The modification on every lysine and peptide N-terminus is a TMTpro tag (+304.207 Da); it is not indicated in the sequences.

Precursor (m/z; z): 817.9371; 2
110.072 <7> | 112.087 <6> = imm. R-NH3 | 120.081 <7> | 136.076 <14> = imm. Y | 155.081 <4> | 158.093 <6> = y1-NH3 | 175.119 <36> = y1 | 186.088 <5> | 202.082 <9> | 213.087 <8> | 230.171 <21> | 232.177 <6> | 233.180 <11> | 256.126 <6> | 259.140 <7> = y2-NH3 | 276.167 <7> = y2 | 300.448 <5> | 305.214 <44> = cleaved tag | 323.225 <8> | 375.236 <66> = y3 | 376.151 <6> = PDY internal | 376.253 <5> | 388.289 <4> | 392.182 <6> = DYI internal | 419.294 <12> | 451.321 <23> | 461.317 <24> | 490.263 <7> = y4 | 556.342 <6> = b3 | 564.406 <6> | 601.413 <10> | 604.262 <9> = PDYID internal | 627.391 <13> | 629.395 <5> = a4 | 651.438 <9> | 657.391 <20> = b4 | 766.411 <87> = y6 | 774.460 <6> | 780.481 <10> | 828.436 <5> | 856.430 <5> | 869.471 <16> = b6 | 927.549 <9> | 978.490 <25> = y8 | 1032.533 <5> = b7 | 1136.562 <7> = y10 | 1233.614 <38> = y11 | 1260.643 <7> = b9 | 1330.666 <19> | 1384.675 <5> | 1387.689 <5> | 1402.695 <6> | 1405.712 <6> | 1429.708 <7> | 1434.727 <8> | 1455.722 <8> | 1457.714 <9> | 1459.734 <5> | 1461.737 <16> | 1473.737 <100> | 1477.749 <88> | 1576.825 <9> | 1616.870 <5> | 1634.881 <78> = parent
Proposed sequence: PPGTPDYIDVTR [0.99]
PTMs: only the fixed ones; Formula: C67[13C]7H116N16[15N]2O23; Monoisotopic mass: 1633.8636 Da; Precursor error: -2.4 ppm; Share of listed intensity explained: 49%; Bonds covered: 10 of 11; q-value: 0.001; Termini: one end was not made by the enzyme; Residues whose order the peaks leave open: P5-D6

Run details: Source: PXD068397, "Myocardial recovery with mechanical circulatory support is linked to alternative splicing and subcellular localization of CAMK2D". The sample under study is from Homo sapiens. The digesting enzyme was trypsin. The data come from Q Exactive HF-X. The peak lists were processed by MaxQuant, which moves fragments of known charge to their 1+ m/z.